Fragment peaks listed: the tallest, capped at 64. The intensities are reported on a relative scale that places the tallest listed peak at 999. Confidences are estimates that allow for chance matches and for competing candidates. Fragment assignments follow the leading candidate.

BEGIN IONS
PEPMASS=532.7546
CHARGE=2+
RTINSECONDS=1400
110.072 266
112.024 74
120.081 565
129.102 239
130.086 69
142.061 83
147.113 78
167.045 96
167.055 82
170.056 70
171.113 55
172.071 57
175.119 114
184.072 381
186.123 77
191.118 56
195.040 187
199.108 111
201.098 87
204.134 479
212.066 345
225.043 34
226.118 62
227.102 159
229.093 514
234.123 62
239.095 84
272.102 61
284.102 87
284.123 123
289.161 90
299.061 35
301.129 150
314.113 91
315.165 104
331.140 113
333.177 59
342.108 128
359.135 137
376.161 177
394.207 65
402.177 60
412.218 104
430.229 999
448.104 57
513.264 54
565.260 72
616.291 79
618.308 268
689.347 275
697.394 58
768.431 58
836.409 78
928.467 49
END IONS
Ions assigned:
| m/z | ion |
|---|---|
| 147.113 | y1+ +K |
| 204.134 | y2+ +G |
| 333.177 | y3+ +E |
| 430.229 | y4+ +P |
| 618.308 | y6+ +ST |
| 689.347 | y7+ +A |
| 836.409 | y8+ +F |
| 229.093 | b2+ +NN |
| 376.161 | b3+ +F |
| 129.102 | y1-H2O+ |
| 130.086 | y1-NH3+ |
| 186.123 | y2-H2O+ |
| 315.165 | y3-H2O+ |
| 412.218 | y4-H2O+ |
| 513.264 | y5-H2O+ |
| 212.066 | b2-NH3+ |
| 359.135 | b3-NH3+ |
| 201.098 | a2+ |
| 171.113 | internal TP-CO |
| 199.108 | internal TP |
| 227.102 | internal PE |
| 284.123 | internal PEG |
| 120.081 | imm(F) |
First choice: NNFASTPEGK [0.99]
Mods: none; Elemental formula: C45H69N13O17; Theoretical neutral mass: 1063.4934 Da; Intensity explained: 64%; Bonds covered: 7 of 9; Stretches of unproven order: S5-T6

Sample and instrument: Species of origin: Synechococcus elongatus PCC 7942 = FACHB-805. Isolated thylakoid membranes digested in-solution with trypsin (Rapigest, ammonium bicarbonate), C18 StageTip desalting; nanoLC-MS/MS on a Q Exactive in data-dependent top-10 mode; label-free quantification in Progenesis QI. Protein cleavage by trypsin. Source instrument: Q Exactive.